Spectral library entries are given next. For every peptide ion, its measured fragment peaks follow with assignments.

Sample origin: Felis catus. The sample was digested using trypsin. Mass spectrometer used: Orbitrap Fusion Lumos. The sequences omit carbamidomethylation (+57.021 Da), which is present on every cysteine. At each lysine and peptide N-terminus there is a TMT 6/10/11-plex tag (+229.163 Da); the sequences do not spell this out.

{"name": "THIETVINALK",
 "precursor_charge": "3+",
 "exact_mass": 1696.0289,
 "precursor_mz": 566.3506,
 "peaks": [[102.055, 14, "immonium E"], [107.769, 15], [110.071, 104, "immonium H"], [114.963, 15], [115.031, 13], [120.081, 28], [155.955, 18], [173.128, 34, "internal-TV-CO"], [178.237, 141], [185.093, 20], [201.123, 26, "internal-TV"], [220.644, 39], [228.134, 49, "internal-IN"], [230.170, 162, "intact tag"], [277.186, 35], [287.192, 33], [291.184, 81, "b_3^2+"], [331.219, 27, "b_1"], [355.706, 324, "b_4^2+"], [376.276, 529, "y_1"], [384.217, 58], [395.904, 24], [397.224, 1000, "b_5-H2O^2+"], [406.229, 472, "b_5^2+"], [432.761, 102], [433.296, 40], [438.049, 25], [440.282, 50, "a_2"], [441.767, 145], [446.758, 248, "b_6-H2O^2+"], [455.763, 79, "b_6^2+"], [468.277, 395, "b_2"], [473.328, 47], [489.360, 366, "y_2"], [499.289, 41], [512.306, 52, "b_7^2+"], [522.336, 27], [530.350, 119], [536.309, 42], [548.350, 31], [556.335, 25], [560.397, 265, "y_3"], [569.327, 43, "b_8^2+"], [581.362, 89, "b_3"], [588.338, 31], [604.844, 33, "b_9^2+"], [636.795, 29], [637.296, 46], [657.413, 71, "y_4-NH3"], [674.440, 501, "y_4"], [685.408, 66], [693.327, 25], [703.077, 31], [710.404, 163, "b_4"], [758.360, 39], [770.500, 57, "y_5-NH3"], [783.454, 44, "a_5"], [787.522, 187, "y_5"], [793.440, 93, "b_5-H2O"], [798.493, 37], [811.451, 143, "b_5"], [816.450, 30], [817.451, 51], [818.448, 57], [865.368, 35], [882.524, 38, "a_6"], [892.506, 77, "b_6-H2O"], [910.518, 154, "b_6"], [911.534, 28], [917.520, 33], [1023.601, 42, "b_7"], [1029.601, 37], [1456.748, 25]]}
Match probability: 99%